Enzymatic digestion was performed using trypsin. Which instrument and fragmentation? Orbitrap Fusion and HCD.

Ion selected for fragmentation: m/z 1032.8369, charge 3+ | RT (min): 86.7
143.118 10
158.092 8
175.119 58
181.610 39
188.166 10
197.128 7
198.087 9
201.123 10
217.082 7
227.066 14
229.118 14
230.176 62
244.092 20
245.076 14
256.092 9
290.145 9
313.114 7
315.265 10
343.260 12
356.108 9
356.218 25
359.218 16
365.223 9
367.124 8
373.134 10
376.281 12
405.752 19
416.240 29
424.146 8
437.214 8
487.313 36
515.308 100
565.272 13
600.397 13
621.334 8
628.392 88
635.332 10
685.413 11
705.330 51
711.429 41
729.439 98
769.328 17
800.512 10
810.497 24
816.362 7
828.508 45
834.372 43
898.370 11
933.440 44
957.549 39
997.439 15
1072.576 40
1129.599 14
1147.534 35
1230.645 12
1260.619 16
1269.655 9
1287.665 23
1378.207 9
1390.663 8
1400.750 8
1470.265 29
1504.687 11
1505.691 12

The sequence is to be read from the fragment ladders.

The precursor has m/z 1032.8369 and charge 3+, which gives a neutral mass of 3095.489 Da.

The y-ion series, read from the C-terminus, with a start of 19.018 (water plus a proton):
y1 175.119: +156.101 = R
y2 290.145: +115.026 = D
y3 437.214: +147.069 = F
y4 565.272: +128.058 = Q
y6 769.328: +204.056 = a gap, perhaps G + M(+15.99)
y7 898.370: +129.042 = E
y8 997.439: +99.069 = V
End of the y ladder to MH+: 2099.06 = a gap of unknown composition

b series from the N-terminal end, starting value H+ (1.007):
b1 359.218: +358.211 = E with the terminal +229.16
b2 416.240: +57.022 = G
b3 515.308: +99.068 = V
b4 628.392: +113.084 = L/I
b5 729.439: +101.047 = T
b6 828.508: +99.069 = V
b7 957.549: +129.041 = E
b8 1072.576: +115.027 = D
b9 1129.599: +57.023 = G
b10 1230.645: +101.046 = T
b11 1287.665: +57.020 = G
b12 1400.750: +113.085 = L/I

Joining the ladders at b 1400.750 and y 997.439: 699.31 = a gap of unknown composition

Reading, N- to C-terminus: (+229.16)-EGVLTVEDGTGL{699.31}VE{204.056}QFDR (unresolved stretches are given as masses). Each L may be isoleucine.

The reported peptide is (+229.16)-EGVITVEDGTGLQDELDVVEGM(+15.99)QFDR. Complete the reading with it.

QDELDV accounts for the 699.31 gap (calc. 699.308).
GM(+15.99) accounts for the 204.056 gap (calc. 204.057).
Total: 3095.481 Da calculated, 3095.489 Da from the precursor.

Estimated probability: 0.99
Fragment ions: 175.119: y1 | 290.145: y2 | 437.214: y3 | 565.272: y4 | 769.328: y6 | 898.370: y7 | 997.439: y8 | 359.218: b1 | 416.240: b2 | 515.308: b3 | 628.392: b4 | 729.439: b5 | 828.508: b6 | 957.549: b7 | 1072.576: b8 | 1129.599: b9 | 1230.645: b10 | 1287.665: b11 | 1400.750: b12 | 158.092: y1-NH3 | 705.330: y6-CH4SO | 834.372: y7-CH4SO | 933.440: y8-CH4SO | 1147.534: y10-CH4SO | 1260.619: y11-CH4SO | 1504.687: y13-CH4SO | 711.429: b5-H2O | 810.497: b6-H2O | 1269.655: b11-H2O | 487.313: a3 | 600.397: a4 | 800.512: a6 | 201.123: internal TV | 217.082: internal ED-CO | 227.066: internal ED-H2O | 229.118: internal VE | 244.092: internal QD | 245.076: internal ED | 373.134: internal QDE | 1505.691: y13-CH4SO isotope